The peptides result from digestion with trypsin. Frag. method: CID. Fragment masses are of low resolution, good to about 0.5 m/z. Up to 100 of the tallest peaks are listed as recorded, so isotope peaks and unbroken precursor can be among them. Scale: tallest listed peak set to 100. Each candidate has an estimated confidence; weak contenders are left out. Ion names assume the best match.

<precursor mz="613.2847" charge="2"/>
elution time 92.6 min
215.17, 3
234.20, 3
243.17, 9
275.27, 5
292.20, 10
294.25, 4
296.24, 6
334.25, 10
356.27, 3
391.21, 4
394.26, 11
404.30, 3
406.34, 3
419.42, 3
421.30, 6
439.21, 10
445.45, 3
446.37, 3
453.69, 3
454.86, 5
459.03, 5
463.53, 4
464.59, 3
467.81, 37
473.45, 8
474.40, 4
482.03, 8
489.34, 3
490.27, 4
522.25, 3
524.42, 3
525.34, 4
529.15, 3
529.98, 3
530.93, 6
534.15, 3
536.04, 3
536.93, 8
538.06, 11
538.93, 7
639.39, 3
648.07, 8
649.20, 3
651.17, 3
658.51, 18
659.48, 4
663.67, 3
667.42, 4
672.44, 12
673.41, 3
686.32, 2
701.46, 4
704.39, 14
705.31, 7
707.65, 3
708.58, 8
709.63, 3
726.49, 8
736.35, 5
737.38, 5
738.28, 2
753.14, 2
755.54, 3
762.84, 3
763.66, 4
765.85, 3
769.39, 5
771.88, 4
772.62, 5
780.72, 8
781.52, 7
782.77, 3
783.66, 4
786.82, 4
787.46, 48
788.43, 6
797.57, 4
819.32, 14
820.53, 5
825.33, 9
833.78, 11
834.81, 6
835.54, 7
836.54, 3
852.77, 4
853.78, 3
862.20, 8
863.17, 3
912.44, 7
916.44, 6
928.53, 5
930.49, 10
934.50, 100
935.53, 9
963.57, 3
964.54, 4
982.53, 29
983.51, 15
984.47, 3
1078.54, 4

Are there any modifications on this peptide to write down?
No, none to report.

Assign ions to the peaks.
y2 292.20; b3 296.24; b8^2+ 394.26; y3 439.21; b9^2+ 467.81; b5 490.27; y5 639.39; b7 658.51; b7 13C 659.48; y6 736.35; b8-H2O 769.39; b8 787.46; b8 13C 788.43; y8 930.49; b9 934.50; b9 13C 935.53

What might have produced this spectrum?
HGTPPPAEFWS (confidence 0.99)

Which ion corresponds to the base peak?
m/z 934.50 corresponds to b9, i.e. the first 9 residues (HGTPPPAEF), charge 1+.

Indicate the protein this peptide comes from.
DJ-1/PfpI domain-containing protein (ydeA, Q6MH78, Bdellovibrio bacteriovorus), residues 190 to 200.

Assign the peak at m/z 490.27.
The peak at m/z 490.27 is the ion b5, which here means the first 5 residues (HGTPP), charge 1+.

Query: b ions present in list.
b3, b5, b7, b8 and b9.